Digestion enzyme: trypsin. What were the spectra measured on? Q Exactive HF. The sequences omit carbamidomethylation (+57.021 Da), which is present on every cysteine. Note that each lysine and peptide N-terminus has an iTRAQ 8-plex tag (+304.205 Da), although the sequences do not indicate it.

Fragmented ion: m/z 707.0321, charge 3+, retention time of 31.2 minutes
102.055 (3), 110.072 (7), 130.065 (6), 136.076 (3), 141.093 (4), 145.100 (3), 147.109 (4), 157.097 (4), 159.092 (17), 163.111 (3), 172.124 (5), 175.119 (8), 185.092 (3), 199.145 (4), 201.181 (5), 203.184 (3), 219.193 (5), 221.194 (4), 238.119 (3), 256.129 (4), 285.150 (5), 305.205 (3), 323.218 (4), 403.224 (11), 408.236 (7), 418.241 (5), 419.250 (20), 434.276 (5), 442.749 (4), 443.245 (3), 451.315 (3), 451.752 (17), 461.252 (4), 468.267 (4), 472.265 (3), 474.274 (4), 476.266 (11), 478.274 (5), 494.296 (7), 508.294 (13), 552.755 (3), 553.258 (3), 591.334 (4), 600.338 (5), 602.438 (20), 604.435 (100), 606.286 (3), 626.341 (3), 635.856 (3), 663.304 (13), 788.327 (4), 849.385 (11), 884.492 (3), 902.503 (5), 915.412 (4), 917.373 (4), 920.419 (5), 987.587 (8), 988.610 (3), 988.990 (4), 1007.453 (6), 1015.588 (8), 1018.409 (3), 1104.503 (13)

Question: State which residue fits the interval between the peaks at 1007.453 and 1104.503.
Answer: gap=97.050; residue=proline (P); residue mass=97.053

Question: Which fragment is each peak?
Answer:
y1	175.119
y5	606.286
y6	663.304
y7	849.385
y8	920.419
y9	1007.453
y10	1104.503
y10++	552.755
b4++	408.236
b5	902.503
b5++	451.752
b6	1015.588
b6++	508.294
b8++	600.338
b9++	635.856
b5-H2O	884.492
b5-H2O++	442.749
b5-NH3++	443.245
b8-H2O++	591.334
a6	987.587
internal PSA-H2O	238.119
internal PSA	256.129
imm E	102.055
imm W	159.092
y10++ 13C	553.258

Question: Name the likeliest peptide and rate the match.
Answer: RQPESLPSAWGSDTQR
Confidence: 99%
Probable co-eluting peptide: YSACEWTEGQCHMR (3+, m/z 706.97): b3 626.341, y6 788.327, b5 915.412, y7 917.373